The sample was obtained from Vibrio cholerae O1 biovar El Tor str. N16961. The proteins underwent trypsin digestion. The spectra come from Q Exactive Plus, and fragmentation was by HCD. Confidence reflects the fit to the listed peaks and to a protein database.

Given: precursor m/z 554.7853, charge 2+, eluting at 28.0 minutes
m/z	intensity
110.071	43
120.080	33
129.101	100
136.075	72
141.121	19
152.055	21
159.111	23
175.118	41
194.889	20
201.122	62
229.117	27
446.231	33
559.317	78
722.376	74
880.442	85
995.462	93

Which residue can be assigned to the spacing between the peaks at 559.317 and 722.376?
The difference is 163.059, which corresponds to tyrosine (Y), residue mass 163.063.

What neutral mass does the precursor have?
1107.556 Da, i.e. (m/z − 1.00728) × 2.

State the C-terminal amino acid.
Arginine, R.

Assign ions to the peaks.
175.118 = y1 +R, 446.231 = y4 +EAA, 559.317 = y5 +I, 722.376 = y6 +Y, 880.442 = y8 +GT, 995.462 = y9 +D, 229.117 = b2 +LD, 201.122 = a2, 136.075 = Imm-Y

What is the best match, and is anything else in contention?
LDGTYIEAAR
Conf.: 99%

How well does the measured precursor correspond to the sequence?
Error 0.0 ppm vs. calculated m/z 554.7853.

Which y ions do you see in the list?
y1, y4, y5, y6, y8 and y9.